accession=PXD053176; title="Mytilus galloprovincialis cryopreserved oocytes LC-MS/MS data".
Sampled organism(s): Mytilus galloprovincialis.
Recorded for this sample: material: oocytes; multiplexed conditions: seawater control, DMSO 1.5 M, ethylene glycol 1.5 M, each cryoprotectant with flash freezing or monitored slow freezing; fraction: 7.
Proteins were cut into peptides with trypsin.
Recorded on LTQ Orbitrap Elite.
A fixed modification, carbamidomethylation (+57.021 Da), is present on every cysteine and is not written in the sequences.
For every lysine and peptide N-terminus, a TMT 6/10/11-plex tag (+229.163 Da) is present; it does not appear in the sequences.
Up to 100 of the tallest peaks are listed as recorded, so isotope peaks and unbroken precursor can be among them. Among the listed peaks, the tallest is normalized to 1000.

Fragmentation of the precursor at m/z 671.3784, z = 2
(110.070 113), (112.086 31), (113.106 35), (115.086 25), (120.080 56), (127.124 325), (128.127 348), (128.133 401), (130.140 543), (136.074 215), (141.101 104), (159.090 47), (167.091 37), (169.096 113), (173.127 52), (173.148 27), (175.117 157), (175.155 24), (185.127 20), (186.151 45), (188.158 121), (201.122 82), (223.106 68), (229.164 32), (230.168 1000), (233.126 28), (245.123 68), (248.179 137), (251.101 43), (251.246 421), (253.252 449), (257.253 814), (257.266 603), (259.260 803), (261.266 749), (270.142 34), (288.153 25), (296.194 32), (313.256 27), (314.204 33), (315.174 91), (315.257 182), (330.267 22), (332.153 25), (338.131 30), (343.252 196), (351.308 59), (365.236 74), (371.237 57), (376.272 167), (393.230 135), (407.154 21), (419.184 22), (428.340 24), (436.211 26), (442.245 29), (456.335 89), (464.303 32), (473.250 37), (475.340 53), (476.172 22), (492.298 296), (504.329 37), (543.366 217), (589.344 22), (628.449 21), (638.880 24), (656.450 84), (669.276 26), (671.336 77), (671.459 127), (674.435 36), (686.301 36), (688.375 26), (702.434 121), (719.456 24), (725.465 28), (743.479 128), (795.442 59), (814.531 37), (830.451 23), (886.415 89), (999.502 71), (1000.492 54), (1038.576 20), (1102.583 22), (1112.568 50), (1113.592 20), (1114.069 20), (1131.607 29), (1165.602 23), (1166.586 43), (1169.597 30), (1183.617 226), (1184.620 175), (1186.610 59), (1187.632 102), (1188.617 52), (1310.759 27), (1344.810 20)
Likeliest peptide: LLSISYSSSR (almost certain, 99%)
PTMs: only the fixed ones; Calculated monoisotopic mass: 1340.7503 Da; Share of listed intensity explained: 36%; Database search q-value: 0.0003; Protein: Carbonic anhydrase (MGAL_10B018959, A0A8B6E4W4); Location: 104-113; Precursor neutral mass: 1340.742 Da
Labelled peaks:
mz,ion
175.117,y1+
436.211,y4+
686.301,y6+
886.415,y8+
999.502,y9+
343.252,b1+
456.335,b2+
543.366,b3+
656.450,b4+
743.479,b5+
245.123,y2-NH3+
332.153,y3-NH3+
419.184,y4-NH3+
669.276,y6-NH3+
725.465,b5-H2O+
315.257,a1+
428.340,a2+
628.449,a4+
112.086,imm(R-NH3)
136.074,imm(Y)
230.168,whole tag
127.124,tag reporter
128.127,tag reporter
128.133,tag reporter
130.140,tag reporter